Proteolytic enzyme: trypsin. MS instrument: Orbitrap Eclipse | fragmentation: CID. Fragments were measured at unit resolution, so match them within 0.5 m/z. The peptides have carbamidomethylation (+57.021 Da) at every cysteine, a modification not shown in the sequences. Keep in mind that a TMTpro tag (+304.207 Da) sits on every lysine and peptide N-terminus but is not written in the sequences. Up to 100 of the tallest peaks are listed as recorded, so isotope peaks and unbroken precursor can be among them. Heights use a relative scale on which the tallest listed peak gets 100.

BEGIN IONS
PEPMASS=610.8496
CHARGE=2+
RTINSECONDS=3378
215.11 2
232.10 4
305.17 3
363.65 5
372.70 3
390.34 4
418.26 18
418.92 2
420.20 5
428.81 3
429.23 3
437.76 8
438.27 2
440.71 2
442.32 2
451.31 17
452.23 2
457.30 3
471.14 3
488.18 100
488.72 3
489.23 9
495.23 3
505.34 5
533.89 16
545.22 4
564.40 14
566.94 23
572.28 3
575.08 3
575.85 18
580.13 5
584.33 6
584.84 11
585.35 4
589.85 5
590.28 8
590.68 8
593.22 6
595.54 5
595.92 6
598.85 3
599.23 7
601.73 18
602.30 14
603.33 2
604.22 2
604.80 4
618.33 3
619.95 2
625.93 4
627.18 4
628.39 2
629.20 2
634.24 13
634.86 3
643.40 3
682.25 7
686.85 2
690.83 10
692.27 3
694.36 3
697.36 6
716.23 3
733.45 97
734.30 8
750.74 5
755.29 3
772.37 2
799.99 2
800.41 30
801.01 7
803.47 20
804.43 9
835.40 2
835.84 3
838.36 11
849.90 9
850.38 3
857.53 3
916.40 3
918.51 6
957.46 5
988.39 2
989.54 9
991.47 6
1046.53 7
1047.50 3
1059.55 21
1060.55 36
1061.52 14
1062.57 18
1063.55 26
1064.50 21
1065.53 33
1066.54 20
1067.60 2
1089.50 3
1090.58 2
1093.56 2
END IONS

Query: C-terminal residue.
Arginine, symbol R.

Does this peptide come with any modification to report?
Nope.

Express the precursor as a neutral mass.
1219.685 Da, i.e. (m/z − 1.00728) × 2.

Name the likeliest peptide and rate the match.
LSLDANAGR
Conf.: 99%

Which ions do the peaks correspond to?
215.11 y(2)-NH3, 232.10 y(2), 390.34 a(1), 418.26 b(1), 488.18 y(5), 505.34 b(2), 590.28 a(3), 601.73 parent-H2O++, 618.33 b(3), 733.45 b(4), 734.30 b(4) 13C, 803.47 y(8), 918.51 b(6), 989.54 b(7), 1046.53 b(8), 1047.50 b(8) 13C

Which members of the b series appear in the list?
b1, b2, b3, b4, b6, b7 and b8.